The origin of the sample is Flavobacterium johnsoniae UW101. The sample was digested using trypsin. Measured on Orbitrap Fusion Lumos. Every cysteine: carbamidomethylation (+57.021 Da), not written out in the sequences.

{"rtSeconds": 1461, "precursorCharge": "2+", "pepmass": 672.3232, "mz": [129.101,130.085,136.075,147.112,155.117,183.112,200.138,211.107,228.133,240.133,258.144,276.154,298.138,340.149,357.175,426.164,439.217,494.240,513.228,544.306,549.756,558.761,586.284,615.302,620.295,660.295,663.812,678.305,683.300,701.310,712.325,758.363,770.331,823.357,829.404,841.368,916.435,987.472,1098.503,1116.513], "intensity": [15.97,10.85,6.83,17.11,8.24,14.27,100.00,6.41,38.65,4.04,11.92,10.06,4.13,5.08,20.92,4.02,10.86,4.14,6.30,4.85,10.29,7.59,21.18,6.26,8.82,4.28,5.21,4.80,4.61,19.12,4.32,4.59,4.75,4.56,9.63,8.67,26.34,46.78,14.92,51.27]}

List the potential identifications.
NLEASKDFYEK
Probability: 0.99

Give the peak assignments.
129.101 y_1-H2O, 130.085 y_1-NH3, 136.075 Y immonium, 147.112 y_1, 200.138 a_2, 211.107 b_2-NH3, 228.133 b_2, 258.144 y_2-H2O, 276.154 y_2, 340.149 b_3-NH3, 357.175 b_3, 426.164 internal DFY, 439.217 y_3, 494.240 y_8^2+, 549.756 y_9-H2O^2+, 558.761 y_9^2+, 586.284 y_4, 615.302 y_10^2+, 663.812 precursor-NH3^2+, 683.300 y_5-H2O, 701.310 y_5, 758.363 b_7, 829.404 y_6, 916.435 y_7, 987.472 y_8, 1098.503 y_9-H2O, 1116.513 y_9

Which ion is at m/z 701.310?
The m/z 701.310 peak is y_5, meaning the last 5 residues (DFYEK), charge 1+.

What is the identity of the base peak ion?
m/z 200.138 is due to a_2, that is, the first 2 residues (NL), charge 1+, minus CO.

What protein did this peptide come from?
Glyoxalase/bleomycin resistance protein/dioxygenase (Fjoh_0463, A5FMR1), residues 13 to 23.

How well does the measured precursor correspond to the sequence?
Theoretical m/z = 672.3275, thus error = -6.4 ppm.